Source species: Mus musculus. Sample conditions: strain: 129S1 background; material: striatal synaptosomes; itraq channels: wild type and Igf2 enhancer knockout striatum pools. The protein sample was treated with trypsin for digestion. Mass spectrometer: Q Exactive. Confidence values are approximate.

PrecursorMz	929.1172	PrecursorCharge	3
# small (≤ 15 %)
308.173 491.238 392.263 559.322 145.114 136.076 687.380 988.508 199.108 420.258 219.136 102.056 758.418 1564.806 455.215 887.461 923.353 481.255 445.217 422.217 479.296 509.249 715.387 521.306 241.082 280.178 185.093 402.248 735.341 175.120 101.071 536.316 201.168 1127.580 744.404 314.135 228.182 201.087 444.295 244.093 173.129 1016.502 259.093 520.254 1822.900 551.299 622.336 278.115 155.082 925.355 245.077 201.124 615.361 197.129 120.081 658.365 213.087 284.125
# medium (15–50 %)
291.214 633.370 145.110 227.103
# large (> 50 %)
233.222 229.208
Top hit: (+144.10)-YNSPELDEEGYSIRPEEPGSTK(+144.10)
Conf.: 99%
Mods: an iTRAQ 4-plex tag on the N-terminus and an iTRAQ 4-plex tag on K22
Molecular formula: C115[13C]6H185N29[15N]2O44
Monoisotopic mass: 2784.3334 Da
Share of listed intensity explained: 36%
Backbone bonds with an ion: 12 of 21
Species: Mus musculus
Measured neutral mass: 2784.330 Da
Assigned peaks:
| m/z | ion |
|---|---|
| 102.056 | imm. E |
| 136.076 | imm. Y |
| 145.110 | cleaved tag |
| 280.178 | a1+ |
| 284.125 | internal-EPG |
| 291.214 | y1+ |
| 308.173 | b1+ |
| 314.135 | internal-SPE |
| 392.263 | y2+ |
| 422.217 | b2+ |
| 455.215 | internal-PELD |
| 479.296 | y3+ |
| 481.255 | a3+ |
| 491.238 | b3-H2O+ |
| 509.249 | b3+ |
| 536.316 | y4+ |
| 615.361 | y5-H2O+ |
| 633.370 | y5+ |
| 735.341 | b5+ |
| 744.404 | y6-H2O+ |
| 988.508 | y8+ |
| 1127.580 | y9-NH3+ |
| 1564.806 | y13+ |
| 1822.900 | y15+ |